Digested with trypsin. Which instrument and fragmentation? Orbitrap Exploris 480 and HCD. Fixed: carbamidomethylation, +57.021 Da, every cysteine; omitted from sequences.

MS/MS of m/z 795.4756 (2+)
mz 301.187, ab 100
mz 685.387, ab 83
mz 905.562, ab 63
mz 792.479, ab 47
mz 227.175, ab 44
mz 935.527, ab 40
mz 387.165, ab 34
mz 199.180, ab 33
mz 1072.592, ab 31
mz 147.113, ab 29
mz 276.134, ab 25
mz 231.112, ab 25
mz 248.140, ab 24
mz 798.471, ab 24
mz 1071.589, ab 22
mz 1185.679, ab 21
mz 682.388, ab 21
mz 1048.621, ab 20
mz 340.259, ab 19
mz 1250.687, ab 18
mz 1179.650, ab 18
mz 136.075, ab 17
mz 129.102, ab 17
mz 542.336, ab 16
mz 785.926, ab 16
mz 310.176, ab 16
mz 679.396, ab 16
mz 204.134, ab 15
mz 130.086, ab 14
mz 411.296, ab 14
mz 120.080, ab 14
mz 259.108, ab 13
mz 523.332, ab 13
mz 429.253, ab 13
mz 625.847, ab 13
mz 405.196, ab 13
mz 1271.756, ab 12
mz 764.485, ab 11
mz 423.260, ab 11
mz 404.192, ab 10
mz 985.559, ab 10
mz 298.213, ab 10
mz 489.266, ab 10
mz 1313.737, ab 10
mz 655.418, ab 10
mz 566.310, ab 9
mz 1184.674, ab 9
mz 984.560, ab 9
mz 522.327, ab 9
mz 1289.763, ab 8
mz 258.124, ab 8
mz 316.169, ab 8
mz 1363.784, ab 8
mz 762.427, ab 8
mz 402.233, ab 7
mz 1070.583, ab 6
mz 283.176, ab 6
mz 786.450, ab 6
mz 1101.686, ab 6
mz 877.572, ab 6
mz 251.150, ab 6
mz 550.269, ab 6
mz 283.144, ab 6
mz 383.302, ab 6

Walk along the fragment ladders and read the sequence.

The precursor appears at m/z 795.4756 with charge 2+; its neutral mass is 1588.937 Da.

Start at 19.018 (water plus a proton) and follow the y series from the C-terminus:
y1 147.113: +128.095 = K
y2 204.134: +57.021 = G
y3 301.187: +97.053 = P
y4 402.233: +101.046 = T
y5 489.266: +87.033 = S
y7 685.387: +196.121 = a gap consistent with P + V
y8 798.471: +113.084 = L/I
y9 935.527: +137.056 = H
y10 1048.621: +113.094 = L/I
y11 1179.650: +131.029 = M
y12 1250.687: +71.037 = A
y13 1363.784: +113.097 = L/I
MH+ - last y ion: 226.16 = a gap consistent with L/I + L/I

b series from the N-terminal end, starting value H+ (1.007):
b2 227.175: +226.168 = a gap consistent with L/I + L/I
b3 340.259: +113.084 = L/I
b4 411.296: +71.037 = A
b5 542.336: +131.040 = M
b6 655.418: +113.082 = L/I
b7 792.479: +137.061 = H
b8 905.562: +113.083 = L/I
b10 1101.686: +196.124 = a gap consistent with P + V
b12 1289.763: +188.077 = a gap consistent with G + M, or S + T
Last b ion to whole peptide (MH+, less water): 282.17 = a gap (residues unknown)

These steps get as far as [gap 226.168]LAMLHL[gap 196.124]STPGK, leaving the gaps open. L = Leu or Ile.

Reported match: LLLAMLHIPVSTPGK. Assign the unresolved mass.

226.168 = LL (calculated 226.168)
196.124 = PV (calculated 196.121)
Peptide mass: 1588.937 Da (calculated).

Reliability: 0.99
Matched peaks:
| m/z | ion |
|---|---|
| 147.113 | y1 |
| 204.134 | y2 |
| 301.187 | y3 |
| 402.233 | y4 |
| 489.266 | y5 |
| 685.387 | y7 |
| 798.471 | y8 |
| 935.527 | y9 |
| 1048.621 | y10 |
| 1179.650 | y11 |
| 1250.687 | y12 |
| 625.847 | y12^2 |
| 1363.784 | y13 |
| 682.388 | y13^2 |
| 227.175 | b2 |
| 340.259 | b3 |
| 411.296 | b4 |
| 542.336 | b5 |
| 655.418 | b6 |
| 792.479 | b7 |
| 905.562 | b8 |
| 1101.686 | b10 |
| 1289.763 | b12 |
| 129.102 | y1-H2O |
| 130.086 | y1-NH3 |
| 283.176 | y3-H2O |
| 1271.756 | b12-H2O |
| 199.180 | a2 |
| 383.302 | a4 |
| 764.485 | a7 |
| 877.572 | a8 |
| 251.150 | LH internal |
| 298.213 | LLA internal |
| 316.169 | LAM internal |
| 429.253 | LLAM internal |
Probably mixed in: QFQLSAQYVVLYK/2 at m/z 793.93, with b2 276.134, y2 310.176, b3 404.192, y3 423.260, y4 522.327, y9 1070.583